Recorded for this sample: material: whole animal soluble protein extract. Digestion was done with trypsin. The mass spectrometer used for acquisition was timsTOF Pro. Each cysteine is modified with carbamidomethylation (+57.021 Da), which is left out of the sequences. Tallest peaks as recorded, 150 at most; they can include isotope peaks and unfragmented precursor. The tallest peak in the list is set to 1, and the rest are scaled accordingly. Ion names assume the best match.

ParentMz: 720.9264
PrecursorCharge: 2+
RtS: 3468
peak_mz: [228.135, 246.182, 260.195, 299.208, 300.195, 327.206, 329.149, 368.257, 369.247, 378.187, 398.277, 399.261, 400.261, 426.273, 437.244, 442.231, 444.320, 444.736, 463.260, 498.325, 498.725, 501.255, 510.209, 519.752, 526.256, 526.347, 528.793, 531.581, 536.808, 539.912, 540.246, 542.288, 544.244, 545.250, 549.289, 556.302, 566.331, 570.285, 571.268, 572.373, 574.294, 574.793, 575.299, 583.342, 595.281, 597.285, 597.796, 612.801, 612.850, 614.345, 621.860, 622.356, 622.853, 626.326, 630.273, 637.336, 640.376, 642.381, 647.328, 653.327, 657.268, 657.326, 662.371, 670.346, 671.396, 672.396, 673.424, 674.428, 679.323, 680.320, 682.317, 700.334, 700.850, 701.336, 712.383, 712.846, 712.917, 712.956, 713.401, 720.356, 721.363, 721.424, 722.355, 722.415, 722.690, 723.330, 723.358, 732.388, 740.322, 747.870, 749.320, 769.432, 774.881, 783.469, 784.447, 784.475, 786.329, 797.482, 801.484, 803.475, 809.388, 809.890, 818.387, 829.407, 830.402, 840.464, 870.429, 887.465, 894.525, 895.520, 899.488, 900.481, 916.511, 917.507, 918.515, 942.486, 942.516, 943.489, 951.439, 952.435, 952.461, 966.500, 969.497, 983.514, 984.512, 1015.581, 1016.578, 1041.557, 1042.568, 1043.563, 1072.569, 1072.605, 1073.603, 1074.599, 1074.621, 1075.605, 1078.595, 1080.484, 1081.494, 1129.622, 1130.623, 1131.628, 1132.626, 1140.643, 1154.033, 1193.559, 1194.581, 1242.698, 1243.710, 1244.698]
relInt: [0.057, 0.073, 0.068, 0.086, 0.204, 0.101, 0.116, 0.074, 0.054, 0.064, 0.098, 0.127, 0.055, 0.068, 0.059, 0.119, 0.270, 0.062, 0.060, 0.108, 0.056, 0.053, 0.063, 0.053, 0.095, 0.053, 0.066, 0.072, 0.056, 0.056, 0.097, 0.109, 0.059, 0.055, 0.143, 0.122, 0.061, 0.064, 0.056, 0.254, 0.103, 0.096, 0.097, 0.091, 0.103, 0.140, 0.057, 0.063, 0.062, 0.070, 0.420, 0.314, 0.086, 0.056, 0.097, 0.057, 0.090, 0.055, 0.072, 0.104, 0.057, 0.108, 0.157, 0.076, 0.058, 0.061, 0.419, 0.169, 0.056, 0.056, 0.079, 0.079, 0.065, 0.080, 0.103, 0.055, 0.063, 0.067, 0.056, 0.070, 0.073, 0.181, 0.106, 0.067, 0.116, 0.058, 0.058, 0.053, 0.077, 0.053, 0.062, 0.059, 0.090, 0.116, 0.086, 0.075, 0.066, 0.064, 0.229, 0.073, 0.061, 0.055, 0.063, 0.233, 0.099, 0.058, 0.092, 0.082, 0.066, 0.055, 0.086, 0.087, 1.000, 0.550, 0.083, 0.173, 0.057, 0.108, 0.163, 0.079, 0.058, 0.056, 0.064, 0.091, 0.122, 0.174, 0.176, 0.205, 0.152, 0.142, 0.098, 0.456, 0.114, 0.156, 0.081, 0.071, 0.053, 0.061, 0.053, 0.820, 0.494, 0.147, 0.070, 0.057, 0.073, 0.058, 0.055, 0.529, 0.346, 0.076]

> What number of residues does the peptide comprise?
The peptide has 14 residues.

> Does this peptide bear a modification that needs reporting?
Modifications to report: none.

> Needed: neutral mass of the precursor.
Result 1439.838 Da; calc: (m/z − 1.00728) × 2.

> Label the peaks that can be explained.
260.195 y(2) +LK, 444.320 y(4) +AL, 572.373 y(5) +Q, 673.424 y(6) +T, 801.484 y(7) +Q, 916.511 y(8) +D, 1015.581 y(9) +V, 1072.605 y(10) +G, 536.808 y(10)++, 1129.622 y(11) +G, 1242.698 y(12) +L, 621.860 y(12)++, 671.396 y(13)++ +V, 369.247 b(4), 426.273 b(5) +G, 640.376 b(7) +VD, 783.469 y(7)-H2O, 784.447 y(7)-NH3, 899.488 y(8)-NH3, 556.302 y(11)-H2O++, 612.850 y(12)-H2O++, 398.277 a(5), 228.135 internal LGG, 327.206 internal VLGG, 329.149 internal GGVD, 622.356 y(12)++ isotope, 622.853 y(12)++ 2nd isotope, 674.428 y(6) isotope, 784.475 y(7)-H2O isotope, 917.507 y(8) isotope, 918.515 y(8) 2nd isotope, 1016.578 y(9) isotope, 1073.603 y(10) isotope, 1130.623 y(11) isotope, 1131.628 y(11) 2nd isotope, 1132.626 y(11) 3rd isotope, 1243.710 y(12) isotope

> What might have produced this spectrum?
VVLGGVDQTQALLK (99%)

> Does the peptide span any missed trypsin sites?
None were missed.

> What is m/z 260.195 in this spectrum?
The peak at m/z 260.195 is y(2): the last 2 residues (LK), charge 1+.

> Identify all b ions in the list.
b4, b5 and b7.